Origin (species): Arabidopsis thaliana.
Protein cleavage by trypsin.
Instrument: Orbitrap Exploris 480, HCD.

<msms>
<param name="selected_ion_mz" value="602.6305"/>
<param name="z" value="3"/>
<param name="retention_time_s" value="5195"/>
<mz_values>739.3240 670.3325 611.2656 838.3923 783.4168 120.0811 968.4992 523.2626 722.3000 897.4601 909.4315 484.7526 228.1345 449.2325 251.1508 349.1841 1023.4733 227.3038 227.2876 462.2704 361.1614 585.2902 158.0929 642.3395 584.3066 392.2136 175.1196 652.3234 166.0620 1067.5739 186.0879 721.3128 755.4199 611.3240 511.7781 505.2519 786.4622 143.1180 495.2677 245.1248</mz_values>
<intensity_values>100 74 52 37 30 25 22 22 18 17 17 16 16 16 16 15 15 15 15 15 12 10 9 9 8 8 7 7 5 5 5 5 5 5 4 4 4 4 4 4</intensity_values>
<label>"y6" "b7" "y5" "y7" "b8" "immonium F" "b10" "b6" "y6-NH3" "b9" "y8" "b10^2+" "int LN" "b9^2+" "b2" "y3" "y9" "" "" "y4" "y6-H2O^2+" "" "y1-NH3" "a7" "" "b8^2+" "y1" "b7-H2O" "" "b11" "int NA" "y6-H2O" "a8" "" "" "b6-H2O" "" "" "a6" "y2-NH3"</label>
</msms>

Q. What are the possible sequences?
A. IHGGSAFLNAVQC(+45.99)ISSR (prob. 99%)

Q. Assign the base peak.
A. m/z 739.3240 is assigned as y6, that is, the last 6 residues (QCISSR), charge 1+.

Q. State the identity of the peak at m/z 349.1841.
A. m/z 349.1841 is y3: the last 3 residues (SSR), charge 1+.

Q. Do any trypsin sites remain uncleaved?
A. None were missed.

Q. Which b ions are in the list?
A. b2, b6, b7, b8, b9, b10 and b11.